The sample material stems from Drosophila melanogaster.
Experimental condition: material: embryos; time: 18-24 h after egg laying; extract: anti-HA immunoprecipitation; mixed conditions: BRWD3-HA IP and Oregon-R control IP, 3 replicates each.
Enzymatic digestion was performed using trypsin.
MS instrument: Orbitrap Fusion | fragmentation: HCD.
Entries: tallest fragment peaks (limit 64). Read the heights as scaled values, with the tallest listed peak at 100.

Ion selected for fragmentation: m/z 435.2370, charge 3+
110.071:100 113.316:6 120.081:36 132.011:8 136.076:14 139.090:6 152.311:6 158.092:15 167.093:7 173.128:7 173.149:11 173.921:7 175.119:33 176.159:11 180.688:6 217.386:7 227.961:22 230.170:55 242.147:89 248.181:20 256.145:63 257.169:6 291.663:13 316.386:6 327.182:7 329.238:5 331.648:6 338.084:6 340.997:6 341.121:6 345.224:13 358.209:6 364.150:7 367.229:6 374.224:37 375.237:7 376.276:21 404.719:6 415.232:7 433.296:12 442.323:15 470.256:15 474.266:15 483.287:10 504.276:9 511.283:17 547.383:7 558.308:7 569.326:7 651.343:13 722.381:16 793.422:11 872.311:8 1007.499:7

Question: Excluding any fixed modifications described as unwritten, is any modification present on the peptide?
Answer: Yes: a TMT 6/10/11-plex tag on the N-terminus.

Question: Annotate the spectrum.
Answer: 175.119 = y1, 375.237 = y3, 504.276 = y4, 651.343 = y5, 722.381 = y6, 793.422 = y7, 374.224 = b2, 511.283 = b3, 256.145 = b3++, 291.663 = b4++, 327.182 = b5++, 158.092 = y1-NH3, 358.209 = y3-NH3, 483.287 = a3, 364.150 = internal-FES, 110.071 = immonium H, 120.081 = immonium F, 230.170 = whole tag

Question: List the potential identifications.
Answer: (+229.16)-SGHAAFESLR (prob. 99%)